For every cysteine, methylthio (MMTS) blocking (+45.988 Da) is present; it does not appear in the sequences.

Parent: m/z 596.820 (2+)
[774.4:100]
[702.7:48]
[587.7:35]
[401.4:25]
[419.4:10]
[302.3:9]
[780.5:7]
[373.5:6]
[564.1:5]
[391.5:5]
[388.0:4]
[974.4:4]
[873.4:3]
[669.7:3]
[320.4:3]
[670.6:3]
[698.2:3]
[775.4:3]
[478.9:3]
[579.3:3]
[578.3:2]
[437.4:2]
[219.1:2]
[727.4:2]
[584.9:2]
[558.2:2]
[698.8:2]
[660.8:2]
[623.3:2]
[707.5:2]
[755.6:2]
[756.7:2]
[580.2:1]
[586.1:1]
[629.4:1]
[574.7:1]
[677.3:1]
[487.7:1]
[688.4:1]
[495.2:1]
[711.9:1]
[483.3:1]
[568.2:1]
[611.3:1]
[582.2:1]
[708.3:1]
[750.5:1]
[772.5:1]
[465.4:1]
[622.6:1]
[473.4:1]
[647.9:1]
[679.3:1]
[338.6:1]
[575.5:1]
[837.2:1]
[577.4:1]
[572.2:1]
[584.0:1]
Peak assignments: 564.1 [y4]; 774.4 [y6]; 388.0 [y6^2+]; 873.4 [y7]; 437.4 [y7^2+]; 974.4 [y8]; 219.1 [b2]; 419.4 [b4]; 478.9 [y8-H2O^2+]; 302.3 [b3-H2O]; 401.4 [b4-H2O]; 587.7 [prec-H2O^2+]; 775.4 [y6 isotope]
Possible peptides:
- FATVPLPEYR	firm
Mods: none
Cleavages seen: 4 of 9
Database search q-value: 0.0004
Protein: Uncharacterized protein (BEMITA_LOCUS8812, A0A9P0AG63)
Location: 50-59

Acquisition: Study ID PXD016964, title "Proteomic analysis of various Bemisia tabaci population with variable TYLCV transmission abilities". The biological source of the sample is Bemisia tabaci. Sample details: material: whole adult insects; medium: cotton seedlings. Digestion protease: trypsin. Instrument for these spectra: LTQ Orbitrap Velos. Fragment masses are of low resolution, good to about 0.5 m/z.